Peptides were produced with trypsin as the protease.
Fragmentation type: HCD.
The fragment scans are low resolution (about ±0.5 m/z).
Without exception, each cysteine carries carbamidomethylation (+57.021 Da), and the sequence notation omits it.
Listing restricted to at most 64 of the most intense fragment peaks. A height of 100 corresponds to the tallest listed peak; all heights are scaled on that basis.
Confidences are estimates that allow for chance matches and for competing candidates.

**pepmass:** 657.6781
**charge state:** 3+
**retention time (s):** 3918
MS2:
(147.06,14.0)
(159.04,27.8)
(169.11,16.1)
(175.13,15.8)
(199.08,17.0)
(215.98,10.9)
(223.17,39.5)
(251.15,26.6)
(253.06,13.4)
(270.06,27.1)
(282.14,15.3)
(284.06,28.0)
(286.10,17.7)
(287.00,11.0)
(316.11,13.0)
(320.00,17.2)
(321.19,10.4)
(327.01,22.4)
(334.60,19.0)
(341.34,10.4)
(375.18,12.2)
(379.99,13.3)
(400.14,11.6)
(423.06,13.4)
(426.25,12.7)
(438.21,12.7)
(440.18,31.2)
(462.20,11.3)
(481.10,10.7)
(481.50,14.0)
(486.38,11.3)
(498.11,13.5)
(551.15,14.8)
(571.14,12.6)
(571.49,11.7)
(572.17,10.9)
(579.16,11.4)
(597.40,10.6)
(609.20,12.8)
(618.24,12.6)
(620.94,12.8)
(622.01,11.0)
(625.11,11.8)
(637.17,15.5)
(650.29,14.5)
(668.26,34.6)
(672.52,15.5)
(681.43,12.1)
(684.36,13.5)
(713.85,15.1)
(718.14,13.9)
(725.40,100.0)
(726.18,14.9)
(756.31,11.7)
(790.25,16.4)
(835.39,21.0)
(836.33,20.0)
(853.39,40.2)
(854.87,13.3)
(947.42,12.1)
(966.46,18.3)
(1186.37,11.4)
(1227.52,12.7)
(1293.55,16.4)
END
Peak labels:
175.13 y1+
375.18 y3+
571.14 y5+
286.10 y5++
668.26 y6+
725.40 y7+
853.39 y8+
966.46 y9+
618.24 y12++
251.15 b2+
650.29 y6-H2O+
835.39 y8-H2O+
320.00 b3-H2O+
223.17 a2+
Proposed sequence: SYSVELGPGDLQGPPVISR
ID confidence: confident
Modified residues: none; Chemical formula: C87H139N23O29; Intensity explained: 34%; Cleavages seen: 9 of 18; Neutral mass: 1970.012 Da